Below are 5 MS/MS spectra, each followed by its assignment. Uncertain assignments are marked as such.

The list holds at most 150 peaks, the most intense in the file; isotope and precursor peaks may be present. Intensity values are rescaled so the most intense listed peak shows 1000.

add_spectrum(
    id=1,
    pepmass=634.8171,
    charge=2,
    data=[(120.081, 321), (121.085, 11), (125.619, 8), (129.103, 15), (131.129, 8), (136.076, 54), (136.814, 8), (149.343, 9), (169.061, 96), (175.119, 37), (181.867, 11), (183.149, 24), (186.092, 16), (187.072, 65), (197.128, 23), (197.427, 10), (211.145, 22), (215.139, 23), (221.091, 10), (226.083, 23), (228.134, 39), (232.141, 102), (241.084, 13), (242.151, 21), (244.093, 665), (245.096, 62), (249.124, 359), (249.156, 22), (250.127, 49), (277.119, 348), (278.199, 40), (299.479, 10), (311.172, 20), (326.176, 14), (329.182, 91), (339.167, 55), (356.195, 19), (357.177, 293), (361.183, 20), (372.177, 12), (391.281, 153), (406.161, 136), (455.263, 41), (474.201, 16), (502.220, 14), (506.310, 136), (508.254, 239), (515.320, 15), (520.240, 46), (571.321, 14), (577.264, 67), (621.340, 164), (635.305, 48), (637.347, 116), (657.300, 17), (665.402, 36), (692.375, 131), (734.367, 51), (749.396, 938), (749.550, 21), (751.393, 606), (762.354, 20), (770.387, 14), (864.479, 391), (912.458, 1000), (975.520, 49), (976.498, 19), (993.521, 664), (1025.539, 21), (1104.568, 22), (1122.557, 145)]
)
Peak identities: none
Peptide call: no confident match

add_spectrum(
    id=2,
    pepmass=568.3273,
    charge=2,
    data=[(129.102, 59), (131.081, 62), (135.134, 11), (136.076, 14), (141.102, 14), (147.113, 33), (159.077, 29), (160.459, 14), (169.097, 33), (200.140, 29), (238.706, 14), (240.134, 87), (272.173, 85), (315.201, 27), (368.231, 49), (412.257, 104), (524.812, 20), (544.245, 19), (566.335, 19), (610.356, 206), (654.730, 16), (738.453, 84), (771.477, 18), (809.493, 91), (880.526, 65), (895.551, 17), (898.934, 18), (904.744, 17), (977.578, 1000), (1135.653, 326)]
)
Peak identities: 147.113: y1+ +K, 315.201: y3+ +AP, 412.257: y4+ +P, 809.493: y8+, 880.526: y9+ +A, 169.097: b2+ +PA, 129.102: y1-H2O+, 141.102: a2+, 1135.653: p+
Peptide call: PASAKTPAPAPK
P(correct): 0.75
Competing matches: something unlisted 0.25

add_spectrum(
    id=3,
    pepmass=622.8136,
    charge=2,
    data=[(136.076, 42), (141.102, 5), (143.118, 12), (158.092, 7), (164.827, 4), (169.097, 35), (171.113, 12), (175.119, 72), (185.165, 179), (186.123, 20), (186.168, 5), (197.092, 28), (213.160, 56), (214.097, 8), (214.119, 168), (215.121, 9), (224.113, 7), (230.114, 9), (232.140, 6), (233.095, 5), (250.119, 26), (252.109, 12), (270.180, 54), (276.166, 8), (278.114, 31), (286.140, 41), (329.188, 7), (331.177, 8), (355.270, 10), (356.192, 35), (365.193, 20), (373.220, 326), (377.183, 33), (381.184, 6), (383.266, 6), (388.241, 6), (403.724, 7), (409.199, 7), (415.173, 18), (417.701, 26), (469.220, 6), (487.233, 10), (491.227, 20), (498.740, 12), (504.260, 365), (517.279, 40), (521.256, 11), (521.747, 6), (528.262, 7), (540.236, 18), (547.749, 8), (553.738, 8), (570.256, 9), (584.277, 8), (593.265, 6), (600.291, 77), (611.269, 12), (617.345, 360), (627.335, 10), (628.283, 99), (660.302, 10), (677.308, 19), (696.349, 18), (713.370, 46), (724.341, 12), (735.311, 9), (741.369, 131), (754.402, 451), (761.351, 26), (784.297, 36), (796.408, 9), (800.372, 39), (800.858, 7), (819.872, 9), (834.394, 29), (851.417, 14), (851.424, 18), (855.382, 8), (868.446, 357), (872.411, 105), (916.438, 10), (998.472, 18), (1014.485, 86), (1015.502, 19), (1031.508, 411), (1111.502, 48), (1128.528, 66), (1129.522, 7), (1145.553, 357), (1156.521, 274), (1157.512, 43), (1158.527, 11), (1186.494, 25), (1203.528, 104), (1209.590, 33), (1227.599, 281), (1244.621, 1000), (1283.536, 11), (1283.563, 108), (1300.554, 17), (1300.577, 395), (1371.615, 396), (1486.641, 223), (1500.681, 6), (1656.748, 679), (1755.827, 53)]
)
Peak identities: none
Peptide call: unassigned

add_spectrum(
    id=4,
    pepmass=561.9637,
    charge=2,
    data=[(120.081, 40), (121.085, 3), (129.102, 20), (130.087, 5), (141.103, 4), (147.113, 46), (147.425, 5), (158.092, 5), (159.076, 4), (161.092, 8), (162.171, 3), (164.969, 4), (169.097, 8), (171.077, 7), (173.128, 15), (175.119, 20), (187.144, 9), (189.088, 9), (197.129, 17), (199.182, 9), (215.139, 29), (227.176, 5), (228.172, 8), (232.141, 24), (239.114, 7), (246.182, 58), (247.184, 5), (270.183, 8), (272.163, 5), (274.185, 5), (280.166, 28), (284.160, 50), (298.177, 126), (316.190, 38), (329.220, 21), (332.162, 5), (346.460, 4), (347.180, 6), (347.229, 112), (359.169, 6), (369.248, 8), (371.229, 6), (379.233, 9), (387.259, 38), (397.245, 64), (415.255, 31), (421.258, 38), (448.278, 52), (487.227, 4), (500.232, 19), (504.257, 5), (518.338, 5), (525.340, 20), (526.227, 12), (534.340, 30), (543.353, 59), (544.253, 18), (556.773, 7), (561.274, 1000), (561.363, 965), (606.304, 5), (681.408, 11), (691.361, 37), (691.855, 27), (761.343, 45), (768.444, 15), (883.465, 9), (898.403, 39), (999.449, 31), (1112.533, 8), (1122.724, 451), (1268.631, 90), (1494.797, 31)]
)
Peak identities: none
Peptide call: unassigned

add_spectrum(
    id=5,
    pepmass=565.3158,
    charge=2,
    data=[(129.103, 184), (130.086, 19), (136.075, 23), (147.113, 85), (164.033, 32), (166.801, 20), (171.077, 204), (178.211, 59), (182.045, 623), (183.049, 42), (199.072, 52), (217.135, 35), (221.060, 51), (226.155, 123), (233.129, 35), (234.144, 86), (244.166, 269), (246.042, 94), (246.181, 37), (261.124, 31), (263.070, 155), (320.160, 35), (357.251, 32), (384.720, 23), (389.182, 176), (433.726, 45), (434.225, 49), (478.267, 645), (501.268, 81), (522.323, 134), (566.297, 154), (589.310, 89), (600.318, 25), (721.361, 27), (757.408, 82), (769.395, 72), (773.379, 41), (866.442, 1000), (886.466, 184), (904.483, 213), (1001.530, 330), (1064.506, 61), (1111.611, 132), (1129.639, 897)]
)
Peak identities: 147.113: y1+ +K, 244.166: y2+ +P, 357.251: y3+ +L, 757.408: y7+, 904.483: y8+ +F, 1001.530: y9+ +P, 501.268: y9++, 226.155: b2+ +KP, 773.379: b7+, 886.466: b8+ +L, 129.103: y1-H2O+, 130.086: y1-NH3+
Peptide call: KPFSSPELPK
P(correct): 0.95

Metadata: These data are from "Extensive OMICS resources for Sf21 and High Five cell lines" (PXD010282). Organisms in this study: Spodoptera frugiperda and Trichoplusia ni. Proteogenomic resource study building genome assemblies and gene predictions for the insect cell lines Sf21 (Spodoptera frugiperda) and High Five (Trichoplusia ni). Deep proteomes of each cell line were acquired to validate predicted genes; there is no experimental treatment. enzyme=trypsin. Peaks come from MaxQuant's processed lists, in which most multiply charged fragments are given as 1+.